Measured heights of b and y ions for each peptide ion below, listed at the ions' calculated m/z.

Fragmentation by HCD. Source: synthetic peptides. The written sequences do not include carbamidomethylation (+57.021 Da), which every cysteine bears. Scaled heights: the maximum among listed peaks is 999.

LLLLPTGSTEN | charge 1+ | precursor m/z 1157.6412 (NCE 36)
133.061 20 y1+
227.175 999 b2+
262.103 40 y2+
340.259 290 b3+
363.151 40 y3+
450.183 20 y4+
507.205 20 y5+
608.252 30 y6+
705.305 220 y7+
818.389 20 y8+

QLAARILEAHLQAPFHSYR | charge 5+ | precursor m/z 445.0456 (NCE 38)
175.119 350 y1+
242.150 200 b2+
281.640 310 y4++
313.187 50 b3+
338.182 170 y2+
355.174 50 y5++
403.701 200 y6++
406.244 40 b11+++
419.216 50 y10+++
425.214 999 y3+
439.219 30 y7++
552.320 240 b10++
562.273 609 y4+
608.862 40 b11++
709.342 220 y5+
806.394 390 y6+
877.432 110 y7+
1005.490 60 y8+
1118.574 40 y9+

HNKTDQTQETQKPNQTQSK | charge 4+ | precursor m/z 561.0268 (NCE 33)
147.113 64 y1+
234.145 149 y2+
252.109 149 b2+
298.643 244 b5++
362.203 53 y3+
401.706 223 y7++
413.196 85 b7++
463.251 181 y4+
465.754 85 y8++
477.225 64 b8++
541.747 64 b9++
580.307 159 y10++
591.310 53 y5+
592.271 85 b10++
596.279 170 b5+
627.301 106 b16+++
644.828 319 y11++
656.300 117 b11++
705.353 138 y6+
708.857 181 y12++
724.337 85 b6+
759.381 170 y13++
802.405 999 y7+
825.385 64 b7+
930.500 96 y8+
1082.486 42 b9+

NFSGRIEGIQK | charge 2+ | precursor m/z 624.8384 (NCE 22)
147.113 583 y1+
262.119 333 b2+
275.171 500 y2+
349.151 55 b3+
445.277 555 y4+
487.756 83 b9++
494.283 222 y9++
551.786 222 b10++
562.273 55 b5+
567.817 222 y10++
574.320 111 y5+
675.357 111 b6+
687.404 55 y6+
804.400 611 b7+
861.421 166 b8+
900.526 139 y8+
974.505 999 b9+
987.558 472 y9+
1102.564 888 b10+

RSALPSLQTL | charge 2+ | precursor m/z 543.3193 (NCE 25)
132.102 321 y1+
233.150 606 y2+
361.208 71 y3+
363.219 71 b7++
427.248 178 b8++
428.262 464 b4+
477.772 606 b9++
612.346 250 b6+
658.377 178 y6+
725.430 500 b7+
853.489 999 b8+
954.537 143 b9+

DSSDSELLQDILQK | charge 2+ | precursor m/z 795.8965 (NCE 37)
147.113 430 y1+
203.066 999 b2+
275.171 609 y2+
290.098 350 b3+
388.255 939 y3+
405.125 230 b4+
492.157 140 b5+
501.340 490 y4+
616.366 519 y5+
621.200 160 b6+
734.284 170 b7+
744.425 490 y6+
847.368 30 b8+
857.509 769 y7+
970.593 460 y8+
1099.636 120 y9+
1186.668 150 y10+
1301.695 60 y11+
1388.727 30 y12+

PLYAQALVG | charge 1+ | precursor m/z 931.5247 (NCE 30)
211.144 519 b2+
374.207 699 b3+
445.245 549 b4+
573.303 450 b5+
644.340 999 b6+
757.424 380 b7+
856.493 80 b8+

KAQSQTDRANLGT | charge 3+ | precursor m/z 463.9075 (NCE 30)
120.066 320 y1+
177.087 90 y2+
200.139 50 b2+
328.198 30 b3+
415.230 30 b4+
458.236 739 b8++
493.754 70 b9++
550.776 999 b10++
607.318 230 b11++
635.829 210 b12++
746.379 20 y7+
759.363 20 b7+
1100.544 20 b10+